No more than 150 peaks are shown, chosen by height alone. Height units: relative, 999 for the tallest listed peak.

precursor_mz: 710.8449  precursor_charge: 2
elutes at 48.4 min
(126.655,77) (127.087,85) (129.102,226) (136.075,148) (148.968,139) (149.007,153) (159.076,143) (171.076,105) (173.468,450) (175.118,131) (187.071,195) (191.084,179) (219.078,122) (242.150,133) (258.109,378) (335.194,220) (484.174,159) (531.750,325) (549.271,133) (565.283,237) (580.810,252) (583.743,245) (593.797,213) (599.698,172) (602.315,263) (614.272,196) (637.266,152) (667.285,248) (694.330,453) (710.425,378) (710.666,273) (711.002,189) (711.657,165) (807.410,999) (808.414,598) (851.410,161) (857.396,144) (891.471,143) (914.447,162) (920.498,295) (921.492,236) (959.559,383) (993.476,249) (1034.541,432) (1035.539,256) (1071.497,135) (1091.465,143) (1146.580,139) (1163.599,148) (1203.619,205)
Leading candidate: GEAENILETETSK (confidence 0.99)
PTMs: none; Formula: C58H97N15O26; Calculated mass: 1419.6729 Da; Error: +1.6 ppm; Cleavages seen: 8 of 12; Taxon: Sus scrofa; Measured neutral mass: 1419.675 Da
Labelled peaks: y1-H2O at 129.10, a2 at 159.08, b2 at 187.07, b3 at 258.11, y3 at 335.19, b5-NH3 at 484.17, y5 at 565.28, b6 at 614.27, y6 at 694.33, y7 at 807.41, y7 iso1 at 808.41, y8 at 920.50, y9 at 1034.54, y9 iso1 at 1035.54, y10 at 1163.60

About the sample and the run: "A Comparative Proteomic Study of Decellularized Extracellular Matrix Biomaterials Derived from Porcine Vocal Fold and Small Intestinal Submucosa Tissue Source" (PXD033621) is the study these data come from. Sample from Sus scrofa. Recorded for this sample: material: vocal fold; treatment: decellularized. Protease for the digest: trypsin. Spectra from Orbitrap Fusion.